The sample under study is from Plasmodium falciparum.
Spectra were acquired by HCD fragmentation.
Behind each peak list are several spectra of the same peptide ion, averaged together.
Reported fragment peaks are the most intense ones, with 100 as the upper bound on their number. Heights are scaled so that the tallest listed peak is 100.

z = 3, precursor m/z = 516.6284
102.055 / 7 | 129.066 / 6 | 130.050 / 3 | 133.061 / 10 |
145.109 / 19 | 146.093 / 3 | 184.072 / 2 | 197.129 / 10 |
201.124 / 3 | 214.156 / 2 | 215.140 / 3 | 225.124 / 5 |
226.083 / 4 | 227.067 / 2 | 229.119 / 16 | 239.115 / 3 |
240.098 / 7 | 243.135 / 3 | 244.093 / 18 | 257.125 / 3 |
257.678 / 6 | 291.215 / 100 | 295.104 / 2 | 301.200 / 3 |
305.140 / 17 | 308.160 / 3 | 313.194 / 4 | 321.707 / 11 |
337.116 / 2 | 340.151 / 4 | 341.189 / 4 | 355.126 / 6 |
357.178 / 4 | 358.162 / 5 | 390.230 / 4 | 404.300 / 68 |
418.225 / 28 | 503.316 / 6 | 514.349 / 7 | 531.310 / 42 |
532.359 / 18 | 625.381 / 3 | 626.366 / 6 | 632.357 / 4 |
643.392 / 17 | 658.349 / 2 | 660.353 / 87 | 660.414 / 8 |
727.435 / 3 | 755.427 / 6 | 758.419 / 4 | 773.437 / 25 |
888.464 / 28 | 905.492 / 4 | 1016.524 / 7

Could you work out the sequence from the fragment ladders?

With m/z 516.6284 and charge 3+, the precursor has a neutral mass of 1546.863 Da.

y ladder as read from the C-terminus, with water plus a proton (19.018) as the base:
y1 291.215: +272.197 = K(+144.10)
y2 404.300: +113.085 = L/I
y3 532.359: +128.059 = Q
y4 660.414: +128.055 = Q
Whole peptide (MH+) minus the last y ion: 887.46 = an unassigned stretch

The b series is read from the N-terminus and starts from a proton (1.007):
b 305.140: +304.133 = maybe C + G, after taking off the terminal +144.10; order not shown
b 418.225: +113.085 = L/I
b 531.310: +113.085 = L/I
b 660.353: +129.043 = E
b 773.437: +113.084 = L/I
b 888.464: +115.027 = D
b 1016.524: +128.060 = Q
From the end of the b ladder to the whole peptide (MH+, less water): 513.34 = an unassigned stretch

Combined: (304.133 Da)LLELDQQLK[+144.1021]. These steps give only the mass of each gap. Read L as L or I.

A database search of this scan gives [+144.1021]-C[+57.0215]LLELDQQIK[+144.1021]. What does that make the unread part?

[+144.1021]-C[+57.0215] accounts for the 304.133 gap (calc. 304.133).
Peptide mass: 1546.863 Da (calculated).

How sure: 0.99
Identified fragments: immonium E (102.055); cleaved tag (145.109); internal LD-CO (201.124); internal LE-CO (215.140); internal LE-H2O (225.124); internal LD (229.119); internal LE (243.135); internal DQ (244.093); internal QQ (257.125); y(1) (291.215); b(1) (305.140); internal ELD-H2O (340.151); internal LDQ (357.178); internal ELD (358.162); a(2) (390.230); y(2) (404.300); b(2) (418.225); a(3) (503.316); y(3)-H2O (514.349); b(3) (531.310); y(3) (532.359); a(4) (632.357); y(4)-NH3 (643.392); b(4) (660.353); y(4) (660.414); b(5)-H2O (755.427); y(5)-NH3 (758.419); b(5) (773.437); b(6) (888.464); b(7) (1016.524)